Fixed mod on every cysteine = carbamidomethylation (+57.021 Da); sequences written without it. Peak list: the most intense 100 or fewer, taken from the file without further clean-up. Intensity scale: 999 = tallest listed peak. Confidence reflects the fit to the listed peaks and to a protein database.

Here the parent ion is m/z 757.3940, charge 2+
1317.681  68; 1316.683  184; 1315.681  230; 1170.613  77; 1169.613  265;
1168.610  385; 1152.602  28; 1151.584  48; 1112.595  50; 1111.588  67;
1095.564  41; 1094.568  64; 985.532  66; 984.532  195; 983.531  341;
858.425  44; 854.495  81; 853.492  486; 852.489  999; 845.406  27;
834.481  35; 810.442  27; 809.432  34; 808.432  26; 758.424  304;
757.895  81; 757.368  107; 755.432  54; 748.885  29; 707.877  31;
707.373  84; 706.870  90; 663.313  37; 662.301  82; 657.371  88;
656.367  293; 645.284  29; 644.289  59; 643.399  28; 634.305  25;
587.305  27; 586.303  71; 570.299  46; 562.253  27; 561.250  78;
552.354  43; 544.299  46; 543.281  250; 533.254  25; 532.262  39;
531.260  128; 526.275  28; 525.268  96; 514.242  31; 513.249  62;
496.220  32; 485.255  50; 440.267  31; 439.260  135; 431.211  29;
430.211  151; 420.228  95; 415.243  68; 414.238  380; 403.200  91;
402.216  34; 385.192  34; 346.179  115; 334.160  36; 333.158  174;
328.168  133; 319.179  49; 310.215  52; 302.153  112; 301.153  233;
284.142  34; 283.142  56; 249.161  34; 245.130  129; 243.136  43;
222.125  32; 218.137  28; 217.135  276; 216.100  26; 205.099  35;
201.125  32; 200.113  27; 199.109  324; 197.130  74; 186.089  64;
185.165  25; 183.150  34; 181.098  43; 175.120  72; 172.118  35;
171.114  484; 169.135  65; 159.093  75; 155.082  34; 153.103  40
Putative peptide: TPFGQMPVLEID(-h2o)GK
Estimated probability: 0.90
Modifications: dehydration on D12
Calculated monoisotopic mass: 1512.7647 Da
Explained intensity: 84%
Taxon: Bombyx mori
Order not shown by the fragments: D12-K14
Fragment assignments: 169.135 int PV-CO, 171.114 a2, 172.118 a2 iso1, 181.098 b2-H2O, 186.089 int GQ, 197.130 int PV, 199.109 b2, 200.113 b2 iso1, 205.099 int FG, 217.135 int PF-CO, 218.137 int PF-CO iso1, 243.136 int LE, 245.130 int PF, 283.142 y3-H2O, 301.153 y3, 302.153 int PFG, 310.215 int PVL, 328.168 b3-H2O, 333.158 int FGQ, 334.160 int FGQ iso1, 346.179 b3, 385.192 b4-H2O, 403.200 b4, 414.238 y4, 415.243 y4 iso1, 430.211 int PFGQ, 431.211 int PFGQ iso1, 439.260 int PVLE, 440.267 int PVLE iso1, 513.249 b5-H2O, 525.268 y5-H2O, 526.275 y5-H2O iso1, 531.260 b5, 532.262 b5 iso1, 543.281 y5, 561.250 int PFGQM, 562.253 int PFGQM iso1, 634.305 a6, 644.289 b6-H2O, 656.367 y6, 657.371 y6 iso1, 662.301 b6, 706.870 y13^2, 707.373 y13^2 iso1, 707.877 y13^2 iso2, 748.885 prec-NH3^2, 755.432 y7, 834.481 y8-H2O, 852.489 y8, 853.492 y8 iso1, 854.495 y8 iso2, 858.425 b8, 983.531 y9, 984.532 y9 iso1, 985.532 y9 iso2, 1094.568 y10-NH3, 1095.564 y10-NH3 iso1, 1111.588 y10, 1112.595 y10 iso1, 1151.584 y11-NH3, 1168.610 y11, 1169.613 y11 iso1, 1170.613 y11 iso2, 1315.681 y12, 1316.683 y12 iso1, 1317.681 y12 iso2

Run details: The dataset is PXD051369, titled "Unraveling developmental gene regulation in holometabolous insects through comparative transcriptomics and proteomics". organism=Bombyx mori. Experimental condition: material: whole animal; time: egg, freshly laid (white); stage: egg. The proteins underwent trypsin digestion. MS instrument: Orbitrap Exploris 480 | fragmentation: HCD.